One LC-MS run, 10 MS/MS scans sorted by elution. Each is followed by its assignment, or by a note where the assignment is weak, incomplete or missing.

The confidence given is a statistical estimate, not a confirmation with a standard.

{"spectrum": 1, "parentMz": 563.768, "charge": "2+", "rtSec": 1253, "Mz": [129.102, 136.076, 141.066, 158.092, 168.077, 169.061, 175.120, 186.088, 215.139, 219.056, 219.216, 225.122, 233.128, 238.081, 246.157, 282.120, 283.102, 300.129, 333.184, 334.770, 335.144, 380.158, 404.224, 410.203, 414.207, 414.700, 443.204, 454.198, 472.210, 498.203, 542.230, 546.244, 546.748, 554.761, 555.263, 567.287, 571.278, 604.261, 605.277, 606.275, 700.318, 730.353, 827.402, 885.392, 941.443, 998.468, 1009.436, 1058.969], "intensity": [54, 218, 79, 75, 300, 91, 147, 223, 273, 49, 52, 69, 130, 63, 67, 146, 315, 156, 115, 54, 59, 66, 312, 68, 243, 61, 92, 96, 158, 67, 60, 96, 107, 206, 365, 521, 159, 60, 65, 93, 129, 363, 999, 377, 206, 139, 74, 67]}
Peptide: QGNPYYASAR
Confidence: 99%
Also possible: none
Fragment matches: 827.40 (y7); 567.29 (y5); 555.26 (p-NH3²⁺); 730.35 (y6); 283.10 (b3-NH3); 404.22 (y4); 168.08 (b2-H2O); 414.21 (y7²⁺); 186.09 (b2); 136.08 (imm(Y)); 941.44 (y8); 554.76 (p-H2O²⁺); 300.13 (b3); 175.12 (y1); 282.12 (b3-H2O); 998.47 (y9); 333.18 (y3); 169.06 (b2-NH3); 158.09 (a2); 246.16 (y2); 380.16 (b4-NH3); 542.23 (b5-H2O)

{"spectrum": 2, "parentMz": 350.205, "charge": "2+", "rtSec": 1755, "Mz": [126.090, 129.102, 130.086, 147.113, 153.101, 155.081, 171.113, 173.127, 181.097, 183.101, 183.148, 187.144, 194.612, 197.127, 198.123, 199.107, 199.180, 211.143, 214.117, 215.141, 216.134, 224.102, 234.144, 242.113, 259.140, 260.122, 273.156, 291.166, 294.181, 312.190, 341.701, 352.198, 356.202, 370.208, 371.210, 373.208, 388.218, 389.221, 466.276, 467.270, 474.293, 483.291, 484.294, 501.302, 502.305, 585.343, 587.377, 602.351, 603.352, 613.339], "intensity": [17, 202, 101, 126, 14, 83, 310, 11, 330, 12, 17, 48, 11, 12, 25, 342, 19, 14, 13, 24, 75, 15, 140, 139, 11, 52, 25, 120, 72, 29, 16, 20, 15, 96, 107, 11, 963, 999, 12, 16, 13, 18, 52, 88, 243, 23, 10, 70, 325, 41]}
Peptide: PTIPGSK
Confidence: 99%
Also possible: none
Fragment matches: 388.22 (y4); 199.11 (b2); 181.10 (b2-H2O); 171.11 (a2); 129.10 (y1-H2O); 234.14 (y2); 242.11 (int(PGS)); 147.11 (y1); 291.17 (y3); 130.09 (y1-NH3); 370.21 (y4-H2O); 501.30 (y5); 155.08 (int(PG)); 216.13 (y2-H2O); 294.18 (b3-H2O); 602.35 (y6); 187.14 (int(TI-CO)); 312.19 (b3); 273.16 (y3-H2O); 215.14 (int(TI)); 483.29 (y5-H2O); 183.15 (int(IP-CO)); 224.10 (int(PGS-H2O)); 211.14 (int(IP)); 197.13 (int(TI-H2O)); 194.61 (y4²⁺)

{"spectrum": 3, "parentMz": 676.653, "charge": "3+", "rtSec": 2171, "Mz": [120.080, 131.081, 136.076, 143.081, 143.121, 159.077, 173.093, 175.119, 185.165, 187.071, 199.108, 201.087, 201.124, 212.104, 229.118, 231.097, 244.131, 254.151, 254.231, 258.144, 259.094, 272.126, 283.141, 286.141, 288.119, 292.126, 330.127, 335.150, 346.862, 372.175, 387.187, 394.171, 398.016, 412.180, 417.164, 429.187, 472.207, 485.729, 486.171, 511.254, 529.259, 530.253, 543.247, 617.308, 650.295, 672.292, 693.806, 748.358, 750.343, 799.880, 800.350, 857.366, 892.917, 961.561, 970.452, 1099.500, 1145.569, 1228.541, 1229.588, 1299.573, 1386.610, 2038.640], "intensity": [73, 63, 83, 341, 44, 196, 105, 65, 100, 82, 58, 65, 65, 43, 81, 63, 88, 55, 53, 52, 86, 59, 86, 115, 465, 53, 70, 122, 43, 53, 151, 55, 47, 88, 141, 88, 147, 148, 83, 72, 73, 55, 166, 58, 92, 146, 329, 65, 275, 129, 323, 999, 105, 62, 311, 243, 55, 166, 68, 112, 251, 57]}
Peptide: AATGEVISAEELGGAEAHC(+57.02)R
Confidence: 75%
Also possible: another sequence or form 25%
Fragment matches: 857.37 (y8); 288.12 (int(TGE)); 143.08 (b2); 693.81 (y13²⁺); 800.35 (y7); 970.45 (y9); 750.34 (y14²⁺); 1386.61 (y13); 1099.50 (y10); 159.08 (int(TG)); 543.25 (y4); 1228.54 (y11); 387.19 (int(TGEV)); 485.73 (y9²⁺); 472.21 (y3); 672.29 (y5); 417.16 (int(SAEE)); 799.88 (y15²⁺); 335.15 (y2); 286.14 (int(GEV)); 1299.57 (y12); 173.09 (int(AT)); 892.92 (y17²⁺); 650.30 (y12²⁺); 412.18 (b5-H2O); 429.19 (y8²⁺); 244.13 (b3); 283.14 (b4-H2O); 259.09 (int(EE)); 187.07 (int(GE)); 229.12 (int(EV)); 529.26 (b6); 511.25 (b6-H2O); 330.13 (int(AEE)); 175.12 (y1); 201.12 (int(IS)); 201.09 (int(AE)); 231.10 (int(EE-CO)); 131.08 (int(TG-CO)); 272.13 (y4²⁺); 372.18 (int(EEL))

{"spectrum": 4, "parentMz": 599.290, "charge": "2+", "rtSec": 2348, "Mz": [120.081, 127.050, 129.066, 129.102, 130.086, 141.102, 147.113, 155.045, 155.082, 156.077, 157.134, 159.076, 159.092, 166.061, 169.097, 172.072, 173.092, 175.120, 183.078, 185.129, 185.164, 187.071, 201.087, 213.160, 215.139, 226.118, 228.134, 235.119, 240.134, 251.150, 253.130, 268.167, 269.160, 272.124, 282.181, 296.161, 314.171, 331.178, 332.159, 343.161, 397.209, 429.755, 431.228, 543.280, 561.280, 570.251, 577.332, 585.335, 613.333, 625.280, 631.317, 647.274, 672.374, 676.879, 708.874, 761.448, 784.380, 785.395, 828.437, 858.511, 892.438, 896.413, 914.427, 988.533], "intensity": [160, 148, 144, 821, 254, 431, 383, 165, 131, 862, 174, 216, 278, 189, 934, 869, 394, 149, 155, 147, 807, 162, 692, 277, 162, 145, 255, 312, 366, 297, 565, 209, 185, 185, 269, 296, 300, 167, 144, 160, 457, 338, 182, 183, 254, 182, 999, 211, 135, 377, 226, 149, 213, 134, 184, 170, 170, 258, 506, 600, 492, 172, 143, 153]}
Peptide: GNLETIDDALH
Confidence: 75%
Also possible: another sequence or form 25%
Fragment matches: 172.07 (b2); 156.08 (y1); 251.15 (y2-H2O); 269.16 (y2); 570.25 (y5); 784.38 (y7); 155.05 (b2-NH3)

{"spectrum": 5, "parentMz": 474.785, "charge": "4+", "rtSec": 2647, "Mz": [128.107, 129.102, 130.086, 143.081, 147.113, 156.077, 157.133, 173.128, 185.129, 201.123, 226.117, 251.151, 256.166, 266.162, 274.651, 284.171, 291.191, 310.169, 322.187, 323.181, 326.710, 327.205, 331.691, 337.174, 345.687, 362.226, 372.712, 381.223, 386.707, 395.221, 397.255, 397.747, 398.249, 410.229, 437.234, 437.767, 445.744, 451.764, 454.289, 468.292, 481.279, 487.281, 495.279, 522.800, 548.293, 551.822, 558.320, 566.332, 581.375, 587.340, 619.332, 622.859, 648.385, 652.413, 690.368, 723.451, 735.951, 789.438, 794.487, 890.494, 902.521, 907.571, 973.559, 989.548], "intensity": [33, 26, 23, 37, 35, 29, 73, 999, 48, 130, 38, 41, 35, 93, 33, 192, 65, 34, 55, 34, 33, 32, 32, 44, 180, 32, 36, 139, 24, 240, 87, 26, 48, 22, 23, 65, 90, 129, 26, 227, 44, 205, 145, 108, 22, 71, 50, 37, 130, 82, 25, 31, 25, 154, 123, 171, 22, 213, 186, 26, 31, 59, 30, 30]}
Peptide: SLPQHK(+57.02)AAVIAAAIALHK
Confidence: 45%
Also possible: SLPQH(+57.02)KAAVIAAAIALHK 25%; another sequence or form 30%
Fragment matches, taking the likeliest candidate: 173.13 (a2); 468.29 (y4); 284.17 (y2); 794.49 (y8); 723.45 (y7); 652.41 (y6); 495.28 (b9²⁺); 201.12 (b2); 581.38 (y5); 690.37 (int(PQHK(+57.02)AA)); 266.16 (y2-H2O); 445.74 (b8²⁺); 397.26 (y3); 587.34 (b11²⁺); 157.13 (int(IA-CO)); 551.82 (b10²⁺); 291.19 (y5²⁺); 907.57 (y9); 322.19 (int(ALH)); 185.13 (int(IA)); 251.15 (int(LH)); 226.12 (int(PQ)); 143.08 (int(AA)); 147.11 (y1); 256.17 (int(IAA)); 323.18 (int(HK(+57.02))); 326.71 (y6²⁺); 362.23 (y7²⁺); 327.21 (int(IAAA)); 622.86 (b12²⁺); 989.55 (b9); 454.29 (y9²⁺); 129.10 (y1-H2O); 397.75 (y8²⁺); 619.33 (int(PQHK(+57.02)A)); 130.09 (y1-NH3); 437.23 (b8-NH3²⁺); 548.29 (int(PQHK(+57.02))); 410.23 (b7²⁺); 735.95 (y14²⁺)

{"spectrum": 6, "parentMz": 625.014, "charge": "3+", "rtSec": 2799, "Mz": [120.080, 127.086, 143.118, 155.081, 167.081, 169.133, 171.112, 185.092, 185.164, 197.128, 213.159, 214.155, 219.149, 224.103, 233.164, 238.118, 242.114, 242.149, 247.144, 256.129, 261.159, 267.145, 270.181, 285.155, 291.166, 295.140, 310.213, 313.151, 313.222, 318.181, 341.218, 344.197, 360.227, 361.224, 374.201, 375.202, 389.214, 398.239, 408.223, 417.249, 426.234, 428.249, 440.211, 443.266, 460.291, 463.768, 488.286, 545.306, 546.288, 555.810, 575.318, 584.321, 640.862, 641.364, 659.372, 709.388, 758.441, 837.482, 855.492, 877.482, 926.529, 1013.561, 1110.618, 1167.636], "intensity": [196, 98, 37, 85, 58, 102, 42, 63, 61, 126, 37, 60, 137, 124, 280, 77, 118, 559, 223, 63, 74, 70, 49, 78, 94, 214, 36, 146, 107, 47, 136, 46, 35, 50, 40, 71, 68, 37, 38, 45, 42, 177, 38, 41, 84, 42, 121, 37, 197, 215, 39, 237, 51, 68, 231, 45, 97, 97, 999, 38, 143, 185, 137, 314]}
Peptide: unknown

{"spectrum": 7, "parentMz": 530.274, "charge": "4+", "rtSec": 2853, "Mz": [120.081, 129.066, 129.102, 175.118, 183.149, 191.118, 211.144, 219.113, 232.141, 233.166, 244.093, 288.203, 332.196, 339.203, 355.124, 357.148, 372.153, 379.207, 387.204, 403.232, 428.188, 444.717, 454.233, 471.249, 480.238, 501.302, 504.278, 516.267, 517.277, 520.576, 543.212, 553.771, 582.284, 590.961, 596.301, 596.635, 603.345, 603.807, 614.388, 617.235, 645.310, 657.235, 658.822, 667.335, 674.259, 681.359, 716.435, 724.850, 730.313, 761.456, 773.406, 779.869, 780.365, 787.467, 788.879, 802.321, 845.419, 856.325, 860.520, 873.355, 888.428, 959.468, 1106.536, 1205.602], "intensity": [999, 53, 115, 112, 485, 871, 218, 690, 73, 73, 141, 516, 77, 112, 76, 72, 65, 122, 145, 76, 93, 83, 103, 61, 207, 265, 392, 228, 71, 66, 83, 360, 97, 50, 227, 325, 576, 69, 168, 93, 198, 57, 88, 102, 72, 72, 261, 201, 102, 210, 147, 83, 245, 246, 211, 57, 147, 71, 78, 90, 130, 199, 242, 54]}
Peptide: AFLPLQDQVFADKEHFGR
Confidence: 99%
Also possible: none
Fragment matches: 120.08 (imm(F)); 191.12 (a2); 219.11 (b2); 183.15 (int(LP-CO)); 553.77 (y9²⁺); 596.64 (y15³⁺+i); 780.37 (y13-NH3²⁺); 1106.54 (y9); 516.27 (y4); 596.30 (y15³⁺); 211.14 (int(LP)); 788.88 (y13²⁺); 480.24 (y8²⁺); 724.85 (y12²⁺); 959.47 (y8); 645.31 (y5); 773.41 (y6); 845.42 (y14²⁺); 387.20 (y6²⁺); 244.09 (int(QD)); 888.43 (y7); 379.21 (y3); 339.20 (int(PLQ)); 175.12 (y1); 667.34 (y11²⁺); 582.28 (int(PLQDQ)); 658.82 (y11-NH3²⁺); 444.72 (y7²⁺); 779.87 (y13-H2O²⁺); 332.20 (b3); 232.14 (y2); 681.36 (int(PLQDQV)); 372.15 (int(QDQ)); 1205.60 (y10)

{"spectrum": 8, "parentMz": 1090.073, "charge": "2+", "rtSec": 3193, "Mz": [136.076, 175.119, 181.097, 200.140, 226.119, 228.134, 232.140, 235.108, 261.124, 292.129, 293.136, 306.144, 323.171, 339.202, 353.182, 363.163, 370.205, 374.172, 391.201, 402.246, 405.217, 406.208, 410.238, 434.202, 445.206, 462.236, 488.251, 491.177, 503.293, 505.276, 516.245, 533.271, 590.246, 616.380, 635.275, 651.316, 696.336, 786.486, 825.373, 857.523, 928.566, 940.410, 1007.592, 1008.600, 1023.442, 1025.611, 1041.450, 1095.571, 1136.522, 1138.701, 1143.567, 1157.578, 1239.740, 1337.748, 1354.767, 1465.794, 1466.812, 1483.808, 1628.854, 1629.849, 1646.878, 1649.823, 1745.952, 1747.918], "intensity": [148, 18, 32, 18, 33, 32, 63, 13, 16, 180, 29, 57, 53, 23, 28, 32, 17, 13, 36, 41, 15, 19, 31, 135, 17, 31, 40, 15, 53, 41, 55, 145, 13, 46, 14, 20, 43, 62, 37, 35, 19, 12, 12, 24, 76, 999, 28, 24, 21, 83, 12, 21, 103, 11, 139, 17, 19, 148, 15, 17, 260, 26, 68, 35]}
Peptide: AAYQVYEDTIPAAGIITGIGR
Confidence: 99%
Also possible: none
Fragment matches: 1025.61 (y11); 1646.88 (y16); 292.13 (int(YQ)); 1483.81 (y15); 136.08 (imm(Y)); 533.27 (b5); 1354.77 (y14); 434.20 (b4); 1239.74 (y13); 1138.70 (y12); 1023.44 (b9-H2O); 1745.95 (y17); 232.14 (y2); 786.49 (y8); 306.14 (b3); 516.25 (b5-NH3); 503.29 (y5); 616.38 (y6); 696.34 (b6); 402.25 (y4); 505.28 (a5); 825.37 (b7); 391.20 (int(YQV)); 857.52 (y9); 228.13 (int(QV)); 363.16 (int(AYQ)); 410.24 (int(PAAGI)); 462.24 (int(AYQV)); 1041.45 (b9); 1136.52 (b10-H2O); 928.57 (y10); 406.21 (a4); 175.12 (y1); 200.14 (int(QV-CO)); 1465.79 (y15-H2O); 1629.85 (y16-NH3); 1628.85 (y16-H2O); 235.11 (int(AY)); 1007.59 (y11-H2O); 940.41 (b8); 1337.75 (y14-NH3)

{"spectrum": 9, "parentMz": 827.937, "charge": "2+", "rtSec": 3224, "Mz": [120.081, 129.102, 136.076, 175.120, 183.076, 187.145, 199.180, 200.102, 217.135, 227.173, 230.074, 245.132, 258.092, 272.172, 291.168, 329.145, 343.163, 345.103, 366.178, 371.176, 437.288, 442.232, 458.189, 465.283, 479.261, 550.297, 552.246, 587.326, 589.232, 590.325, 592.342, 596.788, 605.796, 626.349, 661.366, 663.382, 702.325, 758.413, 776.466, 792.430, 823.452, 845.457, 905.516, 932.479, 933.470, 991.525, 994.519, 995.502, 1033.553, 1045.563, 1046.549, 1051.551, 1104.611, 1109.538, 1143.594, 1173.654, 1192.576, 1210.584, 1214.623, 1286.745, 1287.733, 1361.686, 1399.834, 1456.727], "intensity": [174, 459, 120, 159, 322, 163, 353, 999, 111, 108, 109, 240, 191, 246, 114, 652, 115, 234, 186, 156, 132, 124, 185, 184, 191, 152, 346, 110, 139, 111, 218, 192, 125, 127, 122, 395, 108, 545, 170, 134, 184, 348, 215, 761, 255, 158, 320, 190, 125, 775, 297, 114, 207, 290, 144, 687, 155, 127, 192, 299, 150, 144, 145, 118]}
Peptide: AQEIALINHLPC(+57.02)IY
Confidence: 60%
Also possible: another sequence or form 40%
Fragment matches: 200.10 (b2); 329.15 (b3); 552.25 (y4); 183.08 (b2-NH3); 626.35 (b6); 442.23 (b4); 136.08 (imm(Y))

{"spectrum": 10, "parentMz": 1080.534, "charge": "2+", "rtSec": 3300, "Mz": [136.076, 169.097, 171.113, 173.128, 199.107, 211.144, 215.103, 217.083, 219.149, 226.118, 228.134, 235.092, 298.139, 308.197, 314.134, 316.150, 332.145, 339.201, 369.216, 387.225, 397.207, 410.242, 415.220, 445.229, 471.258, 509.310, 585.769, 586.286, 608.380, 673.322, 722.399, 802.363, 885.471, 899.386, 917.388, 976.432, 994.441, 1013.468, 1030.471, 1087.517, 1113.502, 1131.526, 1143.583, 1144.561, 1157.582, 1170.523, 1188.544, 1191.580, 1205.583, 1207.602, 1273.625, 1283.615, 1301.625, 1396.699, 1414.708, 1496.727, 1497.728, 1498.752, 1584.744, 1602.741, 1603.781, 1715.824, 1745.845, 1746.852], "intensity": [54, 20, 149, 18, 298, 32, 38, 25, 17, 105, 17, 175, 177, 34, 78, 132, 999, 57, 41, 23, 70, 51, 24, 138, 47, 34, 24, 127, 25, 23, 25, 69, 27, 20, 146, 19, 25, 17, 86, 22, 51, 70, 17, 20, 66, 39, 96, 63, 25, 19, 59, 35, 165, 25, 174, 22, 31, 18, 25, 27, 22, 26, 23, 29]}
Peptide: VDTVPPLYDSEDLTGIIPTD
Confidence: 99%
Also possible: none
Fragment matches: 332.15 (y3); 199.11 (int(PT)); 298.14 (b3-H2O); 235.09 (y2); 171.11 (int(GI)); 445.23 (y4); 316.15 (b3); 586.29 (int(PPLYD)); 314.13 (y3-H2O); 397.21 (b4-H2O); 136.08 (imm(Y)); 471.26 (int(PPLY)); 215.10 (b2); 308.20 (int(PPL)); 211.14 (int(PL)); 1746.85 (y16+i); 885.47 (b8); 1602.74 (b15); 1715.82 (b16); 217.08 (y2-H2O); 722.40 (b7); 1584.74 (b15-H2O); 415.22 (b4); 1745.85 (y16); 673.32 (int(PPLYDS)); 387.23 (a4); 1087.52 (b10)

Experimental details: Species in the dataset: Legionella pneumophila subsp. pneumophila and Legionella pneumophila subsp. pneumophila str. Philadelphia 1. Conditions of this sample: strain: Philadelphia 1 (ATCC 33152); extract: StrepXT affinity purification, SDS-PAGE gel band. The protein sample was treated with trypsin for digestion. Tandem mass spectra were obtained on Orbitrap Exploris 240.